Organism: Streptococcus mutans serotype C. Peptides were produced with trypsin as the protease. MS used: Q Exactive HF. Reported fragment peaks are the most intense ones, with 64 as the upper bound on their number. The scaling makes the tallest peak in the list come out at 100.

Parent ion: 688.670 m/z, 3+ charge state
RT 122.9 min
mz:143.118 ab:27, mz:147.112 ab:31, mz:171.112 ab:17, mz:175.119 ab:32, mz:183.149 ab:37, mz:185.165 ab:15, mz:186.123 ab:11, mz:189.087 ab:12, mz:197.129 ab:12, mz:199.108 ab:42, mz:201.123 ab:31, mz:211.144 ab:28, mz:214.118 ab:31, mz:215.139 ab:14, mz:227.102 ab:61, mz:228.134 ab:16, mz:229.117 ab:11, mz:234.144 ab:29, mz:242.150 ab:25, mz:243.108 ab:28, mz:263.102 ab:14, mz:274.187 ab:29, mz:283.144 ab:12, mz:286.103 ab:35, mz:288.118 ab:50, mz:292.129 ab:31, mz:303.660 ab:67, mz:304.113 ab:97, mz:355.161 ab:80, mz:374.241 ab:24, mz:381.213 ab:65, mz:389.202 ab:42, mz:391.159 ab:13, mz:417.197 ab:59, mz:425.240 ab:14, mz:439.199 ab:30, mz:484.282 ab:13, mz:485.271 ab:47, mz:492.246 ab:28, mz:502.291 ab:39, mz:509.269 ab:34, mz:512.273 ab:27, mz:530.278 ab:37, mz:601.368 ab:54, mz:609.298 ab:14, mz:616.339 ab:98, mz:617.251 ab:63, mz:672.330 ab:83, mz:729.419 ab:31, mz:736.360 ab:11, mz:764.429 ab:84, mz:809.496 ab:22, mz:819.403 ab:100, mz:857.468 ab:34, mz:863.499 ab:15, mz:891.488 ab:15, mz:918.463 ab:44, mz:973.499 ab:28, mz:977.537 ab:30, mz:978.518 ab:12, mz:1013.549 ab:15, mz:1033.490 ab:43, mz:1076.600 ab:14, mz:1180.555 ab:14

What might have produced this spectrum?
TSDILPEQFDVFYQFSK
Match confidence: high

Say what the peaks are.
{"819.403": "y6", "304.113": "b3", "672.330": "y5", "355.161": "internal-PEQ", "381.213": "y3", "617.251": "internal-PEQFD", "417.197": "b4", "918.463": "y7", "1033.490": "y8", "389.202": "a4", "530.278": "b5", "286.103": "b3-H2O", "509.269": "y4", "147.112": "y1", "439.199": "internal-FYQ", "234.144": "y2", "492.246": "y4-NH3", "512.273": "b5-H2O", "1180.555": "y9", "391.159": "internal-QFD", "189.087": "b2"}
Apparently also in the isolation window: VKFNLENQLGITADMVNVYVQNIK/4 at m/z 688.37, with y3 374.241, y5 601.368, y6 764.429, y7 863.499, y8 977.537, y9 1076.600